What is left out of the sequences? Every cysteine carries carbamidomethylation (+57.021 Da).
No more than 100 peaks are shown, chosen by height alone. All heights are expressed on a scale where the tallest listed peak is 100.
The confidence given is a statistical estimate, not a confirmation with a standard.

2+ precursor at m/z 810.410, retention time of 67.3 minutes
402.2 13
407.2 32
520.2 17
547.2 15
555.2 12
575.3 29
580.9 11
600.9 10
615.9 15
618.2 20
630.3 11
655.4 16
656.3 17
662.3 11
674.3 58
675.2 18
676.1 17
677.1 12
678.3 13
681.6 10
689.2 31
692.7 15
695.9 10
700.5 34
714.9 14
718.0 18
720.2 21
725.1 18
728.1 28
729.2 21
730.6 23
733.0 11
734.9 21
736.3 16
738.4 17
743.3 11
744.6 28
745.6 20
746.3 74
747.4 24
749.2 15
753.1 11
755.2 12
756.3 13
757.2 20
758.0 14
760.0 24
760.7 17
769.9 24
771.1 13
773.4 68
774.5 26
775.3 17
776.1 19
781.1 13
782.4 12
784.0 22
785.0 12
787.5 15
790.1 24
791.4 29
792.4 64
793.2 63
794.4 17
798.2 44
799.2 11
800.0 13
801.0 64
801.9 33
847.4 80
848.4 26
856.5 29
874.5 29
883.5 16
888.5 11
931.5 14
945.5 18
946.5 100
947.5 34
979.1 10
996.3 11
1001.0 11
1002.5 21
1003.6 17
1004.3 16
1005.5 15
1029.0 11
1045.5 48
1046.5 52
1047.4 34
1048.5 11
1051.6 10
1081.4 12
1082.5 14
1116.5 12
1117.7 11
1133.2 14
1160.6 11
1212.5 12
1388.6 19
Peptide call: YGPWAVVTGATDGIGR
Certainty: confident
Alternatives: none in contention
Elemental formula: C73H110N20O22
Monoisotopic mass: 1618.8104 Da
Intensity explained: 40%
Cleavages seen: 10 of 15
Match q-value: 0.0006
Order not shown by the fragments: Y1-G2, P3-W4, T11-D12, G13-I14, G15-R16
Annotation: y4 at 402.2, a5 at 547.2, b5 at 575.3, y6 at 618.2, b6-H2O at 656.3, b6 at 674.3, b6 isotope at 675.2, y7 at 689.2, y14²⁺ at 700.5, y8 at 746.3, y8 isotope at 747.4, b7 at 773.4, b7 isotope at 774.5, p-H2O²⁺ at 801.0, y9 at 847.4, y9 isotope at 848.4, b8-H2O at 856.5, b8 at 874.5, b9 at 931.5, y10 at 946.5, y10 isotope at 947.5, b10 at 1002.5, y11 at 1045.5, y12 at 1116.5, b14 at 1388.6

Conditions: The digest was prepared with trypsin. The fragmentation method was CID. Fragment masses are of low resolution, good to about 0.5 m/z.